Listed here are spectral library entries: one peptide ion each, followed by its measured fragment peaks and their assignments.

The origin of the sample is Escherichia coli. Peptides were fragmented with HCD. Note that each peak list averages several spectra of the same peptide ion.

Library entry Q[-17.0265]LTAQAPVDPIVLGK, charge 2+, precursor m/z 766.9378
120.081[16%]
129.103[20%] <y1-H2O>
130.087[8%] <y1-NH3>
136.076[22%]
145.098[10%] <internal TA-CO>
147.113[15%] <y1>
155.082[9%] <internal TA-H2O>
169.098[9%] <internal AP>
169.134[9%]
172.109[5%]
173.093[20%] <internal TA>
175.120[15%]
183.077[4%]
183.150[13%] <internal PI-CO>
185.129[6%]
186.124[6%] <y2-H2O>
197.129[11%] <a2>
204.135[26%] <y2>
211.145[16%] <internal PI>
215.140[11%] <internal LT>
225.124[8%] <b2>
226.120[6%]
271.141[5%] <internal AQA>
298.177[9%] <a3>
301.152[26%] <internal TAQ>
308.162[45%] <b3-H2O>
310.213[22%] <internal PIV>
317.220[25%] <y3>
326.172[76%] <b3>
351.204[20%]
353.183[4%]
369.215[11%] <a4>
379.199[51%] <b4-H2O>
383.194[6%] <internal APVD>
397.209[52%] <b4>
414.236[16%] <internal LTAQ>
416.288[18%] <y4>
423.298[10%] <internal PIVL>
469.293[10%] <y9(2+)>
494.299[5%]
522.294[15%] <internal PVDPI>
525.268[23%] <b5>
578.295[6%] <b6-H2O>
596.305[40%] <b6>
621.362[24%] <internal PVDPIV>
626.426[69%] <y6>
692.401[7%]
734.448[15%]
741.453[15%] <y7>
937.576[100%] <y9>
1008.612[38%] <y10>
Match probability: 0.99

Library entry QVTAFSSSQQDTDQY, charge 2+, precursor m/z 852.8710
120.081[26%] <immonium F>
124.461[27%]
124.471[15%]
124.482[38%]
124.491[34%]
124.498[43%]
124.503[17%]
124.508[53%]
124.518[57%]
124.529[50%]
124.539[52%]
124.548[42%]
124.557[20%]
124.566[13%]
129.066[17%]
133.061[28%]
136.076[45%] <immonium Y>
165.055[14%]
173.092[10%]
182.081[36%] <y1>
182.129[16%]
183.113[46%]
189.087[22%]
199.071[22%]
200.139[91%] <a2>
210.123[13%] <b2-H2O>
211.107[10%] <b2-NH3>
216.098[29%]
226.082[14%]
227.066[21%]
228.134[64%] <b2>
235.108[9%]
240.097[9%]
245.077[15%]
247.107[29%]
250.118[17%]
254.150[7%]
257.124[10%]
276.134[11%]
278.113[8%]
292.129[100%] <y2-H2O>
293.113[95%] <y2-NH3>
294.144[24%]
301.772[19%]
301.790[50%]
310.139[37%] <y2>
311.171[28%] <b3-H2O>
312.155[48%] <b3-NH3>
314.098[21%] <internal DTD-H2O>
320.160[11%] <internal TAF>
327.129[19%]
328.113[11%]
329.181[30%] <b3>
332.108[11%] <internal DTD>
337.187[15%]
344.156[11%] <internal SQQ>
348.118[25%]
354.140[8%]
355.124[11%]
355.197[9%]
364.197[8%]
365.181[43%]
372.151[12%] <internal QQD>
382.208[49%] <b4-H2O>
383.191[69%] <b4-NH3>
390.160[7%] <internal SSSQ>
400.219[34%] <b4>
407.190[9%] <internal TAFS>
408.139[46%] <y3-NH3>
425.130[8%]
425.166[10%] <y3>
442.156[31%]
443.140[11%]
448.218[14%]
456.171[7%]
459.183[17%] <internal SQQD>
502.265[11%]
518.220[12%]
519.292[17%] <a5>
529.276[25%] <b5-H2O>
530.259[28%] <b5-NH3>
538.263[7%]
547.287[29%] <b5>
553.188[12%]
570.216[18%]
571.201[8%]
616.308[19%] <b6-H2O>
617.294[17%] <b6-NH3>
633.247[12%]
634.319[13%] <b6>
675.258[7%]
685.329[10%]
703.341[15%] <b7-H2O>
751.288[7%] <y6-H2O>
769.298[8%] <y6>
772.361[8%]
790.372[11%] <b8-H2O>
849.321[10%]
918.430[14%] <b9-H2O>
936.441[8%] <b9>
Match probability: 0.99

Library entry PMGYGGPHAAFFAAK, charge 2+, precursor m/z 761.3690
110.070[9%] <immonium H>
115.085[5%]
120.079[35%] <immonium F>
129.101[58%] <y1-H2O>
130.085[39%] <y1-NH3>
136.074[29%] <immonium Y>
147.111[68%] <y1>
153.100[80%]
159.090[8%]
175.117[12%]
193.096[10%]
200.137[14%] <y2-H2O>
201.103[100%] <a2>
201.125[9%]
215.136[34%]
218.147[72%] <y2>
229.098[51%] <b2>
243.131[25%]
286.119[67%] <b3>
289.184[44%] <y3>
295.141[8%]
356.159[9%]
399.673[9%]
420.199[12%]
421.186[41%]
434.691[9%] <b9(2+)>
436.251[29%] <y4>
437.260[11%] <y4+i>
461.245[9%]
470.205[18%] <b10(2+)>
470.708[41%]
480.253[7%] <y9(2+)>
491.233[14%]
530.243[18%]
537.774[18%]
544.240[35%]
576.267[15%]
583.318[11%] <y5>
603.778[20%]
618.279[10%]
619.305[16%]
638.300[11%]
639.299[23%]
640.282[16%]
647.318[15%] <y13(2+)>
647.817[69%]
654.354[16%] <y6>
655.356[21%]
689.341[13%]
711.321[10%]
712.318[13%]
713.335[50%]
718.326[15%]
725.388[23%] <y7>
726.392[27%]
729.352[11%]
771.329[9%]
785.377[14%]
786.369[17%]
797.329[15%] <b8>
798.343[12%] <b8+i>
803.390[47%]
840.370[9%] <a9>
841.378[16%]
856.403[11%]
857.406[17%]
858.385[18%]
859.378[20%]
863.456[11%]
868.369[17%] <b9>
869.371[23%]
927.439[9%]
928.440[14%]
939.404[18%] <b10>
940.404[31%]
959.494[17%] <y9>
960.500[35%]
962.449[41%]
963.450[64%]
989.463[62%]
990.428[12%]
1006.451[23%]
1016.510[12%]
1017.521[29%]
1073.541[30%] <y11>
1074.541[57%]
1077.489[25%]
1087.470[34%]
1148.517[21%]
1152.528[43%]
1208.529[13%]
1234.541[24%]
1237.594[15%]
1283.566[18%]
1293.633[14%] <y13>
1294.621[65%]
1305.575[38%]
1376.610[22%]
1425.656[20%]
Match probability: 0.99